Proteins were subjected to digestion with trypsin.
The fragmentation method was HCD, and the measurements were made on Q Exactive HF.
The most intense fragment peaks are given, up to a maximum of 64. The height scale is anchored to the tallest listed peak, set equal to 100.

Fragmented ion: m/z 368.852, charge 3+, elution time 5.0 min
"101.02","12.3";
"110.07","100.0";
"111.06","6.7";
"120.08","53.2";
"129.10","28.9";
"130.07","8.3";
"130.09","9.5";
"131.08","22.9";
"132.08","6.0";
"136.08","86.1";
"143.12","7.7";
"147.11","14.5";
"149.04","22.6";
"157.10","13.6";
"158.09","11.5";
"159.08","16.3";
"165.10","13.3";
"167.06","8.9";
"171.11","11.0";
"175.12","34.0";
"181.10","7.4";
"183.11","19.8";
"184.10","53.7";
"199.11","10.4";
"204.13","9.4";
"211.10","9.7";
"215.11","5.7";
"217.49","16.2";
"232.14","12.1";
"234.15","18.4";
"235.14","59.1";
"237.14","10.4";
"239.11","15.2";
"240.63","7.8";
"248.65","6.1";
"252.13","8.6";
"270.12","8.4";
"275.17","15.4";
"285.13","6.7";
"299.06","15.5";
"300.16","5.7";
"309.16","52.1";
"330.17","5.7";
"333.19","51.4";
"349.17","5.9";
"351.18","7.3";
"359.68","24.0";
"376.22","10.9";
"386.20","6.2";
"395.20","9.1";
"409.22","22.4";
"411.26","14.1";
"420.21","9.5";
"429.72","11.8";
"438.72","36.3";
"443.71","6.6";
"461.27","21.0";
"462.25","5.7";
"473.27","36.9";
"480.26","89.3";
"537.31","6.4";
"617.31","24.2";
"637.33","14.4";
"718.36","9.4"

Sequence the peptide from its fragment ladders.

Since the precursor at m/z 368.852 has charge 3+, its neutral mass is 1103.534 Da.

y ladder from the C-terminus, baseline water + proton = 19.018:
y1 175.12: +156.10 = R
y2 232.14: +57.02 = G
y3 333.19: +101.05 = T
y4 480.26: +147.07 = F
y5 617.31: +137.05 = H
y6 718.36: +101.05 = T
Subtracting the last y ion from MH+: 386.18 = a gap (residues unknown)

What the steps support is <gap 386.18>THFTGR; they leave the rest open.

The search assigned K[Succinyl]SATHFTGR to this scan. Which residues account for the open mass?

K[Succinyl]SA accounts for the 386.18 gap (calc. 386.180).
Calculated mass 1103.536 Da; observed 1103.534 Da.

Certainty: 99%
Fragment annotation:
| m/z | ion |
|---|---|
| 110.07 | immonium H |
| 120.08 | immonium F |
| 131.08 | SA-CO internal |
| 158.09 | y_1-NH3 |
| 159.08 | SA internal |
| 175.12 | y_1 |
| 215.11 | y_2-NH3 |
| 232.14 | y_2 |
| 239.11 | TH internal |
| 240.63 | y_4++ |
| 285.13 | HF internal |
| 300.16 | y_5-H2O++ |
| 309.16 | y_5++ |
| 333.19 | y_3 |
| 359.68 | y_6++ |
| 386.20 | y_7-H2O++ |
| 395.20 | y_7++ |
| 429.72 | y_8-H2O++ |
| 438.72 | y_8++ |
| 462.25 | y_4-H2O |
| 480.26 | y_4 |
| 617.31 | y_5 |
| 718.36 | y_6 |